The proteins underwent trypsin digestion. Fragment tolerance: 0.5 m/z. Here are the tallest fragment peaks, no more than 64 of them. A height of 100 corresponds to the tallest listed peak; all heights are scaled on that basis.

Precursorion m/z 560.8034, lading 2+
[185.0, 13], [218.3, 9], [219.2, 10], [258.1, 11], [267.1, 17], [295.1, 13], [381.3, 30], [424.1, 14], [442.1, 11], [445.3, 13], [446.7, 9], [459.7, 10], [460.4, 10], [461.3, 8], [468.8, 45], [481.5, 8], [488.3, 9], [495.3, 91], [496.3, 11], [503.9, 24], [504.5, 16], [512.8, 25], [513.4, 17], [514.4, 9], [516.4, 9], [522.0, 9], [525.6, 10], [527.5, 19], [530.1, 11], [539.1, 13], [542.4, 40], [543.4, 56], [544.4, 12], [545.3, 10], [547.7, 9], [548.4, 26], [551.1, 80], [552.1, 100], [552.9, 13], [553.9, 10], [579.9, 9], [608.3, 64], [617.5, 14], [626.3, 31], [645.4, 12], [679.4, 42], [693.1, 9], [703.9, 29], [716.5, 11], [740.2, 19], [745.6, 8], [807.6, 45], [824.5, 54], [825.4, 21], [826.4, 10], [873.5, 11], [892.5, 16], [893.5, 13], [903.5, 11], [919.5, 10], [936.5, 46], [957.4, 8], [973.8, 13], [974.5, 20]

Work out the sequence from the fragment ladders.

Neutral precursor mass: 1119.592 Da, from m/z 560.8034 at charge 2+.

Reading the y ions from the C-terminus, with water plus a proton (19.018) as the start:
y2 218.3: +199.3 = a gap consistent with A + K/Q
y3 381.3: +163.0 = Y
y4 495.3: +114.0 = N
y5 608.3: +113.0 = L/I
y6 679.4: +71.1 = A
y7 807.6: +128.2 = K/Q
y8 936.5: +128.9 = E
From the last y ion up to MH+: 184.1 = a gap consistent with A + L/I, or P + S

The b series is read from the N-terminus and starts from a proton (1.007):
b2 185.0: +184.0 = a gap consistent with A + L/I, or P + S
b4 442.1: +257.1 = a gap consistent with A + W, or E + K/Q, or R + T
b5 513.4: +71.3 = A
b6 626.3: +112.9 = L/I
b7 740.2: +113.9 = N
b8 903.5: +163.3 = Y
b9 974.5: +71.0 = A
The last b ion falls 128.1 short of MH+ minus water, which corresponds to K/Q

What the steps support is [gap 184.0]E(K/Q)ALNYA(K/Q); they leave the rest open. L is written for L/I.

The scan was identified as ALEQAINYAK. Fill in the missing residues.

184.0: AL, 184.121 by calculation
Whole peptide: calculated 1119.592 Da, measured 1119.592.

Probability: 0.99
Fragment matches:
m/z 185.0: b2
m/z 218.3: y2
m/z 381.3: y3
m/z 424.1: b4-H2O
m/z 442.1: b4
m/z 468.8: y8++
m/z 495.3: y4
m/z 496.3: y4 isotope
m/z 513.4: b5
m/z 525.6: y9++
m/z 552.1: precursor-H2O++
m/z 608.3: y5
m/z 626.3: b6
m/z 679.4: y6
m/z 740.2: b7
m/z 807.6: y7
m/z 903.5: b8
m/z 936.5: y8
m/z 957.4: b9-NH3
m/z 974.5: b9